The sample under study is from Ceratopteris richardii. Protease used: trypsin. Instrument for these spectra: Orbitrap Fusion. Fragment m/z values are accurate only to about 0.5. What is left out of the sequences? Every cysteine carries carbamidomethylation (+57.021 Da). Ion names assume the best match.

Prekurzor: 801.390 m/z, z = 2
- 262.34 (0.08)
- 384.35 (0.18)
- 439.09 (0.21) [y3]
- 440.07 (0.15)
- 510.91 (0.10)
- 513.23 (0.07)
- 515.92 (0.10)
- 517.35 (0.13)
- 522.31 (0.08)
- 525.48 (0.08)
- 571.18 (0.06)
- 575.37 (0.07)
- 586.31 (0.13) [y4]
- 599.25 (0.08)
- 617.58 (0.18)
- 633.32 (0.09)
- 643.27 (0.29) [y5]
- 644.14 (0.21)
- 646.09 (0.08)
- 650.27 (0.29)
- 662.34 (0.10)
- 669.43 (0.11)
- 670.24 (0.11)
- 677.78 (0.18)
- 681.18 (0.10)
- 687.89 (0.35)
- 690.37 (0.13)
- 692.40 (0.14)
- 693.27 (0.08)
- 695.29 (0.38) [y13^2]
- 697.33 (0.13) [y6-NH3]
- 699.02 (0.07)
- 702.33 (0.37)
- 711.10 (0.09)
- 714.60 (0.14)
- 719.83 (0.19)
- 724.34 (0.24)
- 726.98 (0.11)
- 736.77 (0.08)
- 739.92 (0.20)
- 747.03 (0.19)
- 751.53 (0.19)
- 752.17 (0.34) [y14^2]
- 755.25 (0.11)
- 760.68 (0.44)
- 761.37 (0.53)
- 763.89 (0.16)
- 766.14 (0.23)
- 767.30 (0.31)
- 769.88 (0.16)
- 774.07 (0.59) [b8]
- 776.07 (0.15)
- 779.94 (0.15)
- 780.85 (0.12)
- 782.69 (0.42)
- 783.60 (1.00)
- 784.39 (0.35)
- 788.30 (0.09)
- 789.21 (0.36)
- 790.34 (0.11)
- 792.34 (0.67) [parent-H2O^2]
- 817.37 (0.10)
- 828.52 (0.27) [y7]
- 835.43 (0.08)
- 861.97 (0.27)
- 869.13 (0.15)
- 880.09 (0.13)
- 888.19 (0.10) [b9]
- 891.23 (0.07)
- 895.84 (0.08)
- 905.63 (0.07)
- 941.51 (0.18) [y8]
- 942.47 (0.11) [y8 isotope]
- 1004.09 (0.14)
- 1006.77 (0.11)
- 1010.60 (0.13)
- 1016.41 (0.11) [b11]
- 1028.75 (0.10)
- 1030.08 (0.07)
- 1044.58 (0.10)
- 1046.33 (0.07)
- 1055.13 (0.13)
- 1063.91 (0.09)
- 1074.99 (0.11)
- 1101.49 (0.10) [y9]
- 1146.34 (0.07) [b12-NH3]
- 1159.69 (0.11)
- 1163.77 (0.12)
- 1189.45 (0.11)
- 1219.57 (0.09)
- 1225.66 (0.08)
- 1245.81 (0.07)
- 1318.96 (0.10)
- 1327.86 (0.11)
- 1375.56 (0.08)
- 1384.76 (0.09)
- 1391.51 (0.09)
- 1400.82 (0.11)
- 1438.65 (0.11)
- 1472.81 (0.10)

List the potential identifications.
{"VLGGSSCLNAGFYTR": "confident, 99%"}

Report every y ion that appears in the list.
y3, y4, y5, y7, y8, y9, y13 and y14.

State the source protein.
Glucose-methanol-choline oxidoreductase N-terminal domain-containing protein (KP509_10G018600, A0A8T2TWN7), residues 125 to 139.

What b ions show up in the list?
b8, b9 and b11.

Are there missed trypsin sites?
Count: 0.